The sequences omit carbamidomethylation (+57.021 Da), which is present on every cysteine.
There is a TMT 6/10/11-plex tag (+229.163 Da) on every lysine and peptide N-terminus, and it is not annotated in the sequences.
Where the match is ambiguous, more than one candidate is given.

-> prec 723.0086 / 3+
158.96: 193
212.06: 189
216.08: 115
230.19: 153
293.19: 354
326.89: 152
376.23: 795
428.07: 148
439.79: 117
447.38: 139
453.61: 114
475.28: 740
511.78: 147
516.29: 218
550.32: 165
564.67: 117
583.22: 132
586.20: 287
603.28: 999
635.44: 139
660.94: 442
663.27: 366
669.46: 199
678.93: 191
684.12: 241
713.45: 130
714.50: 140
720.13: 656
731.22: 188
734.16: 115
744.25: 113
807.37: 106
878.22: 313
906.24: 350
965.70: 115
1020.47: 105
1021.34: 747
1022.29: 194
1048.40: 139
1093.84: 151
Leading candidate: CCLGWDFS[Phospho]TQQVK
Est. probability: 0.80
Lower-ranked matches: CCLGWDFST[Phospho]QQVK (0.20)
From protein: Xylulose kinase (XYLB, O75191)
Organism: Homo sapiens
Neutral mass: 2166.004 Da
Interpreted peaks, assuming the first:
mz,ion
158.96,W immonium
376.23,y1
475.28,y2
550.32,b2
564.67,y7-H2O²⁺
586.20,y3-NH3
603.28,y3
663.27,b3
713.45,y4-H2O
720.13,b4
731.22,y4
734.16,b10-H3PO4²⁺
906.24,b5
1021.34,b6
1022.29,b6 13C

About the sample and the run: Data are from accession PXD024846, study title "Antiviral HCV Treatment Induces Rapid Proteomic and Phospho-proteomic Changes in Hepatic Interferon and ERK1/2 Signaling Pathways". The sample was prepared from Homo sapiens. Data acquired on Orbitrap Fusion. Expect fragment mass errors of up to 0.5 m/z.